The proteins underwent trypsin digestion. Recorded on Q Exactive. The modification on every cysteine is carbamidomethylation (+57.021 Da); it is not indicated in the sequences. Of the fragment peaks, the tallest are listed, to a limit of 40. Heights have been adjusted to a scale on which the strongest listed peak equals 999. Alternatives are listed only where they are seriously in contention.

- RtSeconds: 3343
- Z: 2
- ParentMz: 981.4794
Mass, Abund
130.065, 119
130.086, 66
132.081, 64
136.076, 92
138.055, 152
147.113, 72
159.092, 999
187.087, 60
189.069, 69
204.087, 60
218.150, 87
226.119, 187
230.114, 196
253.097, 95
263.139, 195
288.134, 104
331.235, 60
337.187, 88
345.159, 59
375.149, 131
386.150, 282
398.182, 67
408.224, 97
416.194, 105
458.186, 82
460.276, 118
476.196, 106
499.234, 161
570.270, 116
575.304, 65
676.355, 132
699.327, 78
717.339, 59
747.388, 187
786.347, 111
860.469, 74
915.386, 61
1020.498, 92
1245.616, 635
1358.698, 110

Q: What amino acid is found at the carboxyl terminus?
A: Lysine, written K.

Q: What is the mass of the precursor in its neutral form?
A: The value is 1960.944 Da, the product of (m/z − 1.00728) and 2.

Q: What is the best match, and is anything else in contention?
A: GMWTQLPQCIATDELAK (almost certain, 99%)

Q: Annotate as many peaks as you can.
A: y1 at 147.113; y2 at 218.150; y3 at 331.235; y4 at 460.276; y5 at 575.304; y6 at 676.355; y7 at 747.388; y8 at 860.469; y9 at 1020.498; y11 at 1245.616; y12 at 1358.698; b2 at 189.069; b3 at 375.149; b4 at 476.196; b6 at 717.339; y1-NH3 at 130.086; b4-H2O at 458.186; b6-H2O at 699.327; internal PQ at 226.119; internal TQ at 230.114; internal WT at 288.134; internal CIA at 345.159; internal PQC at 386.150; internal WTQ-H2O at 398.182; internal WTQ at 416.194; internal LPQC at 499.234; internal PQCIA at 570.270; imm. W at 159.092

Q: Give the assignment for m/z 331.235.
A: Ion: y3. m/z: 331.235. Corresponds to the last 3 residues (LAK), charge 1+.

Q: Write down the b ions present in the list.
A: b2, b3, b4 and b6.

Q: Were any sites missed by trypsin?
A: Zero missed sites.